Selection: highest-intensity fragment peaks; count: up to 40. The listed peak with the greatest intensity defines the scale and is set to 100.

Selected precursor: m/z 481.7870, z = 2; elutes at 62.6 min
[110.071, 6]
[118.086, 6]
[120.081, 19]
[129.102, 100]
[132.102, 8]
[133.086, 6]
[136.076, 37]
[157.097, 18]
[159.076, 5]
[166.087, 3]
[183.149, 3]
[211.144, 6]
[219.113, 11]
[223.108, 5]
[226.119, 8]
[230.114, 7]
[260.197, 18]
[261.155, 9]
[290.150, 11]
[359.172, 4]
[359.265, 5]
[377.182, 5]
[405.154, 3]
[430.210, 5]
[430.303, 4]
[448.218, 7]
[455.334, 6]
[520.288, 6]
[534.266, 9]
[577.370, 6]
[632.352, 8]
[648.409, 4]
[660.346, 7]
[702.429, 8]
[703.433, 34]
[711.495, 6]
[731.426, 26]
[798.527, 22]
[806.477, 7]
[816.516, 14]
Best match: GVSAAFAVKL
Confidence: firm, 99%
Modifications: none
Molecular formula: C45H75N11O12
Monoisotopic mass: 961.5597 Da
Precursor mass error: -0.2 ppm
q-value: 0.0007
Protein match: eIF5-mimic protein 2 (BZW1, Q7L1Q6)
Taxon: Homo sapiens
Peak labels: F immonium at 120.081, a2 at 129.102, y1 at 132.102, b2 at 157.097, int. SA at 159.076, int. AF at 219.113, b3-H2O at 226.119, int. SAA at 230.114, y2 at 260.197, int. AAF at 290.150, y3 at 359.265, int. SAAF at 377.182, y4 at 430.303, y5 at 577.370, y6 at 648.409, y8 at 806.477

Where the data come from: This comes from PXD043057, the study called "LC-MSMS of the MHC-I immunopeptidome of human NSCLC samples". Taxonomy: Homo sapiens. Protease digestion: not performed. Instrument = orbitrap.